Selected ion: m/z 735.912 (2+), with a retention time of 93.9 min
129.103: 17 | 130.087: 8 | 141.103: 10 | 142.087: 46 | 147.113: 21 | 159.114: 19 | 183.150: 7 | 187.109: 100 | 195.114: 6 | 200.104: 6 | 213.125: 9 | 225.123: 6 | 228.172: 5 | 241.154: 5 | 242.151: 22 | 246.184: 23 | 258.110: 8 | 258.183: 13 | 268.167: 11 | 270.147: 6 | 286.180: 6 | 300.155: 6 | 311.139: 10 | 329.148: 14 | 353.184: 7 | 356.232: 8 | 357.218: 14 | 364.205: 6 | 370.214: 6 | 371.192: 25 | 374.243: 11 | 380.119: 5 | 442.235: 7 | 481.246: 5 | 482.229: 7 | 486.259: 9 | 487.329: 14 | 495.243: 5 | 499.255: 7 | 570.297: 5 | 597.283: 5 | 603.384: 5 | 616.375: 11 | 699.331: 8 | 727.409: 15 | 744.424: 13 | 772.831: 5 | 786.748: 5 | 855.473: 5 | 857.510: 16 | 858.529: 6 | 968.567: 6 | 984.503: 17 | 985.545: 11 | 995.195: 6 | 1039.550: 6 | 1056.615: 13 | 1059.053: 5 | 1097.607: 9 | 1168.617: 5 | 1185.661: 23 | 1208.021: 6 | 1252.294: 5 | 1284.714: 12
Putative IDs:
1) K(cm)VEAQLQELQVK	favoured
Measured neutral mass: 1469.809 Da
Peak assignments: {"129.103": "y1-H2O", "130.087": "y1-NH3", "147.113": "y1", "159.114": "a1", "228.172": "y2-H2O", "246.184": "y2", "258.183": "a2", "268.167": "b2-H2O", "286.180": "b2", "311.139": "int. EAQ-H2O", "329.148": "int. EAQ", "356.232": "y3-H2O", "357.218": "y3-NH3", "364.205": "b6^2+", "370.214": "int. QLQ", "374.243": "y3", "442.235": "int. EAQL", "486.259": "b4", "487.329": "y4", "499.255": "int. QLQE", "597.283": "b5-NH3", "616.375": "y5", "727.409": "b6", "744.424": "y6", "855.473": "b7", "857.510": "y7", "968.567": "y8-NH3", "984.503": "b8", "1056.615": "y9", "1097.607": "b9", "1168.617": "y10-NH3", "1185.661": "y10", "1284.714": "y11"}

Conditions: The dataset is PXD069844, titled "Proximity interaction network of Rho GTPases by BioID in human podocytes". Taxonomy: Homo sapiens. Recorded for this sample: material: immortalized podocytes, streptavidin pulldown; treatment: BioID bait Cdc42; genotype: nucleotide-free mutant. Digestion protease: trypsin. MS/MS acquired on Orbitrap Fusion.